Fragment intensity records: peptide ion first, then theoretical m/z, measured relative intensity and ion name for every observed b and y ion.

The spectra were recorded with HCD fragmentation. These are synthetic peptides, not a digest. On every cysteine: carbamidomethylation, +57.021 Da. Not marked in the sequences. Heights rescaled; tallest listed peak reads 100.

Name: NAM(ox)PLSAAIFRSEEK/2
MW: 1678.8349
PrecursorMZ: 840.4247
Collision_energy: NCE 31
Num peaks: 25
147.113 7 y1
186.087 23 b2
276.155 6 y2
333.123 43 b3
430.175 3 b4
490.264 1 y8^2+
492.230 3 y4
543.260 1 b5
569.299 4 y10^2+
625.841 2 y11^2+
630.292 1 b6
648.331 6 y5
674.367 28 y12^2+
747.885 9 y13^2+
772.366 1 b8
783.403 1 y14^2+
795.400 12 y6
908.484 10 y7
979.521 20 y8
1050.558 19 y9
1137.590 35 y10
1250.674 9 y11
1347.727 100 y12
1404.694 1 b13
1494.762 1 y13

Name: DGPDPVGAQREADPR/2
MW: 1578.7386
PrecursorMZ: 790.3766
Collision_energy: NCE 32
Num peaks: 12
175.119 4 y1
270.108 1 b3
272.172 100 y2
385.135 1 b4
458.236 1 y4
500.252 1 y9^2+
581.257 1 b6
598.313 6 y11^2+
732.863 5 y14^2+
1122.517 1 b11
1193.555 13 b12
1308.582 34 b13

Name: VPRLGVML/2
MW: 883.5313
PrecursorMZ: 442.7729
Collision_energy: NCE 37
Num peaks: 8
132.102 100 y1
197.128 16 b2
263.142 18 y2
353.230 12 b3
523.335 85 b5
622.404 90 b6
753.444 25 b7
785.470 57 y7